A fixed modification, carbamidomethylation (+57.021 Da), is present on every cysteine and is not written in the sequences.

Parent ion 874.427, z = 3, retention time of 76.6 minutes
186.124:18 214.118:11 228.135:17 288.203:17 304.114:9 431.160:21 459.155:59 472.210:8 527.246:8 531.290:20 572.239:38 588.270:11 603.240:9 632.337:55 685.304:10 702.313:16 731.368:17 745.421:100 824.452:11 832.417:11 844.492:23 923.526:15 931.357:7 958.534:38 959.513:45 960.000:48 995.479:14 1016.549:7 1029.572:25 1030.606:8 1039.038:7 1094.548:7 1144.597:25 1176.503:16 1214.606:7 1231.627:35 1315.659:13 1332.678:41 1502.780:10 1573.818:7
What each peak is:
288.20,y2 +LR
531.29,y4 +NE
632.34,y5 +T
745.42,y6 +L
844.49,y7 +V
958.53,y8 +N
1029.57,y9 +A
1144.60,y10 +D
1231.63,y11 +S
1332.68,y12 +T
1502.78,y14 +GI
1573.82,y15 +A
228.14,b2 +LN
603.24,b5 +EDM
702.31,b6 +V
1176.50,b11
1214.61,y11-17
1315.66,y12-17
931.36,b8-18
186.12,int. NV-28
214.12,int. NV
304.11,int. TSD
Best candidate: LNEDMVCSVAGITSDANVLTNELR
Assignment confidence: 99%
Other possibilities: nothing close
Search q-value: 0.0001 | Protein: Proteasome subunit alpha type (PSYICH_LOCUS15037, A0A9P0D806) | Residues: 68-91 | Taxon: Psylliodes chrysocephalus | Measured neutral mass: 2620.259 Da | Residues the ladder does not order: L1-N2, E3-M5, C7-V9, N21-E22, L23-R24

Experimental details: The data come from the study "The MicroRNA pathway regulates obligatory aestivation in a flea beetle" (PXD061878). This one is from Psylliodes chrysocephalus. Experimental condition: material: whole body, adult females (pool of 4). Proteins were subjected to digestion with trypsin. These are HCD spectra acquired on Q Exactive.